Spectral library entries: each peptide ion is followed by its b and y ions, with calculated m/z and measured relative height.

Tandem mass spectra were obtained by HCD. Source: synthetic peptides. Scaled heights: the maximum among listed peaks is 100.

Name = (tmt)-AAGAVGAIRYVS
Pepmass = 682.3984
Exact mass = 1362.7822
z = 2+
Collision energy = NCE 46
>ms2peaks
106.050|1 y1
205.118|5 y2
301.207|63 b1
368.182|3 y3
372.244|24 b2
383.216|3 y7^2
429.266|40 b3
498.811|27 b9^2
500.303|100 b4
524.283|9 y4
580.343|5 b10^2
599.371|40 b5
637.367|3 y5
656.393|99 b6
727.430|66 b7
765.425|5 y7
840.514|13 b8
864.494|4 y8
992.552|5 y10
1063.589|10 y11

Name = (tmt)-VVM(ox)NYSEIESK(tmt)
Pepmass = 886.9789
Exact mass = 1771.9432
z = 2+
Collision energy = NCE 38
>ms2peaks
329.239|100 b1
376.276|37 y1
428.307|58 b2
463.308|53 y2
575.342|8 b3
592.350|38 y3
689.385|6 b4
705.434|23 y4
834.477|18 y5
921.509|27 y6
1068.523|5 b7
1084.572|10 y7
1181.607|6 b8
1198.615|17 y8

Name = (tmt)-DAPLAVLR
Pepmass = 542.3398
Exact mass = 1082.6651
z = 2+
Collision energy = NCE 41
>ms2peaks
175.119|97 y1
288.203|9 y2
334.726|1 y6^2
345.197|54 b1
370.245|5 y7^2
387.271|4 y3
416.234|55 b2
458.309|7 y4
513.287|15 b3
571.393|4 y5
626.371|67 b4
668.445|25 y6
697.408|100 b5
739.482|90 y7
796.477|26 b6